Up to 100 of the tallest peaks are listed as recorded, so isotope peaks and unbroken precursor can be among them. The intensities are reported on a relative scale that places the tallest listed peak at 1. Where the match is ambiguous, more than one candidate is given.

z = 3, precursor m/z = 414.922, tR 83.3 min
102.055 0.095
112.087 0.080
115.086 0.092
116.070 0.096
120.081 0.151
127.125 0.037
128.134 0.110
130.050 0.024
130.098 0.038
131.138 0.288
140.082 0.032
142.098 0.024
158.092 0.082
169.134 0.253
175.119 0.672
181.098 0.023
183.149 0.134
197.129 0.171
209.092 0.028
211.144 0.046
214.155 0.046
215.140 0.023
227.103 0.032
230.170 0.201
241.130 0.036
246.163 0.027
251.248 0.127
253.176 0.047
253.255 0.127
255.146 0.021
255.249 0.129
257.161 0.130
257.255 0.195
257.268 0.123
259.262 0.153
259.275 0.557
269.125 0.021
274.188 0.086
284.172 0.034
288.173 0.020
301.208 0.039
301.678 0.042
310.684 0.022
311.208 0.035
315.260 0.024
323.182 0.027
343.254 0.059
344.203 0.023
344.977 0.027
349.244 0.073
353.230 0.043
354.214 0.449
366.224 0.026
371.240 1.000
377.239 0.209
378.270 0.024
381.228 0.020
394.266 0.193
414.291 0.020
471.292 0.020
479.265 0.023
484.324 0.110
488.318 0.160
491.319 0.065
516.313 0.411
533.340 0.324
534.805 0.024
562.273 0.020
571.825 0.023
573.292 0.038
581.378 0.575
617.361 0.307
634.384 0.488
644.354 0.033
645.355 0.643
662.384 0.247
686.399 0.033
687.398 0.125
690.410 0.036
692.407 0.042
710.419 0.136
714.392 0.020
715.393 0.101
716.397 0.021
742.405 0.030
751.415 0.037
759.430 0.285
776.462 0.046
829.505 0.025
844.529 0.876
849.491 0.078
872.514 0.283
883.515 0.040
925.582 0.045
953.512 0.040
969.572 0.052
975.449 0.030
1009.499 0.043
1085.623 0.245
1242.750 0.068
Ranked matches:
#1 [TMT6plex]-FREPIPVR - 0.99
Modifications: a TMT 6/10/11-plex tag on the N-terminus; Chemical formula: C55[13C]4H96N15[15N]O13; Share of listed intensity explained: 68%; Backbone bonds with an ion: 7 of 7; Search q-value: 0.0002; Source protein: Carboxylic ester hydrolase (MGAL_10B030535, A0A8B6D2D7); Species: Mytilus galloprovincialis; Observed mass: 1241.744 Da; Order taken from the database: none
Labelled peaks:
m/z 371.240: y3
m/z 844.529: a5
m/z 175.119: y1
m/z 645.355: b3-NH3
m/z 581.378: y5
m/z 634.384: a3
m/z 354.214: y3-NH3
m/z 516.313: b2-NH3
m/z 533.340: b2
m/z 131.138: reporter ion
m/z 759.430: b4
m/z 872.514: b5
m/z 169.134: internal PV-CO
m/z 662.384: b3
m/z 377.239: b1
m/z 230.170: whole tag
m/z 197.129: internal PV
m/z 120.081: imm F
m/z 710.419: y6
m/z 183.149: internal PI-CO
m/z 257.161: y2-NH3
m/z 128.134: reporter ion
m/z 484.324: y4
m/z 102.055: imm E
m/z 274.188: y2
m/z 158.092: y1-NH3
m/z 112.087: imm R-NH3
m/z 849.491: y7-NH3
m/z 349.244: a1
m/z 1242.750: prec
m/z 969.572: b6
m/z 211.144: internal PI
m/z 353.230: y3-H2O
m/z 692.407: y6-H2O
m/z 127.125: reporter ion
m/z 227.103: internal EP
m/z 742.405: b4-NH3
m/z 209.092: internal EP-H2O
m/z 323.182: b3-NH3++

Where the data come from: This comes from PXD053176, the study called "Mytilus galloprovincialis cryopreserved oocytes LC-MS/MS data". Organism: Mytilus galloprovincialis. Experimental condition: material: oocytes; multiplexed conditions: seawater control, DMSO 1.5 M, ethylene glycol 1.5 M, each cryoprotectant with flash freezing or monitored slow freezing; fraction: 6. The proteins underwent trypsin digestion. Spectra were acquired on LTQ Orbitrap Elite.